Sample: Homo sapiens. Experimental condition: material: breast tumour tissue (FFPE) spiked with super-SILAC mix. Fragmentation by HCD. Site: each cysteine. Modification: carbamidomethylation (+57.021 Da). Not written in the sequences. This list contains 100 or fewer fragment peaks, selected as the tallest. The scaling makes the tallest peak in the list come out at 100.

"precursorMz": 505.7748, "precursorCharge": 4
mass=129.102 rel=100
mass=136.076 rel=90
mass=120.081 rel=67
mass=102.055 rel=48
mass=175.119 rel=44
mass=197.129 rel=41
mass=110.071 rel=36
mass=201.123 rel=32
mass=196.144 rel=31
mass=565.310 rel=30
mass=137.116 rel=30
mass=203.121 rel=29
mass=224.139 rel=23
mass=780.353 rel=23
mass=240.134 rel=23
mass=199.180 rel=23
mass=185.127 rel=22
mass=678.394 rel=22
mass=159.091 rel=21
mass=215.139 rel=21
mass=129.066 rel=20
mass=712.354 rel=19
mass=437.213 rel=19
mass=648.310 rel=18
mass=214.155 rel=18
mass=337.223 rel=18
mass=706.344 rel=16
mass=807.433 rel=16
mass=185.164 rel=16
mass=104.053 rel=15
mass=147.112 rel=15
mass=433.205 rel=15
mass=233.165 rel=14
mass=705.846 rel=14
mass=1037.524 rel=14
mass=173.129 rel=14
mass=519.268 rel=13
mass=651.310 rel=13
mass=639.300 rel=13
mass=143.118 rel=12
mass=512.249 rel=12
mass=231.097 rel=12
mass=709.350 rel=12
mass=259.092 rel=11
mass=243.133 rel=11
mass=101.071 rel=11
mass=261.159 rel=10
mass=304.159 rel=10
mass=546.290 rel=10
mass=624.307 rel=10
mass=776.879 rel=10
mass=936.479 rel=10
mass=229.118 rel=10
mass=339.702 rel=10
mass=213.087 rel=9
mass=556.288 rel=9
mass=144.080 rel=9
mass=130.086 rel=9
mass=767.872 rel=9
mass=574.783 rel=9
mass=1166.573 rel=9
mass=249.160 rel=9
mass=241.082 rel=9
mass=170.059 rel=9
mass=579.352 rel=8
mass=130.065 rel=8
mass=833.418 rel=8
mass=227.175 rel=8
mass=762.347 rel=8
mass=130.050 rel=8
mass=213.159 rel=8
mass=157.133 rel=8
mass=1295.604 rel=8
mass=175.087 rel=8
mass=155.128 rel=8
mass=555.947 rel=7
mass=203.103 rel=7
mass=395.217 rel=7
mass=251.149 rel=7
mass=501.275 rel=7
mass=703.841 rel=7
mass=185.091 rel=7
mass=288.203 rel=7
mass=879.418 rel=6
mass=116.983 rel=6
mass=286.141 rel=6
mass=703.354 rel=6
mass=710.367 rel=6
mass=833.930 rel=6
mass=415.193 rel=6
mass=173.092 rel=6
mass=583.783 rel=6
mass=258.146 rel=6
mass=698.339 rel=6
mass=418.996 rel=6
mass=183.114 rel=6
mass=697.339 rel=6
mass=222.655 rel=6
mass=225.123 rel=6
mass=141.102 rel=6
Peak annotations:
m/z 437.21: y3
m/z 565.31: y4
m/z 678.39: y5
m/z 339.70: y5++
m/z 807.43: y6
m/z 936.48: y7
m/z 1037.52: y8
m/z 519.27: y8++
m/z 1166.57: y9
m/z 583.78: y9++
m/z 1295.60: y10
m/z 648.31: y10++
m/z 712.35: y11++
m/z 776.88: y12++
m/z 833.42: y13++
m/z 555.95: y13+++
m/z 395.22: y6-H2O++
m/z 574.78: y9-H2O++
m/z 639.30: y10-H2O++
m/z 703.35: y11-H2O++
m/z 703.84: y11-NH3++
m/z 767.87: y12-H2O++
m/z 224.14: b2-H2O
m/z 225.12: b2-NH3
m/z 337.22: b3-H2O
m/z 579.35: b5-H2O
m/z 101.07: a1
m/z 214.16: a2
m/z 501.28: precursor-H2O++++
m/z 102.06: imm(E)
m/z 120.08: imm(F)
Proposed sequence: QIILEKEETEELKRFD - 99%
Calculated mass: 2019.0524 Da | Precursor mass error: +8.7 ppm | Share of listed intensity explained: 31% | Taxon: Homo sapiens | Observed mass: 2019.070 Da | Stretches of unproven order: Q1-I3, R14-D16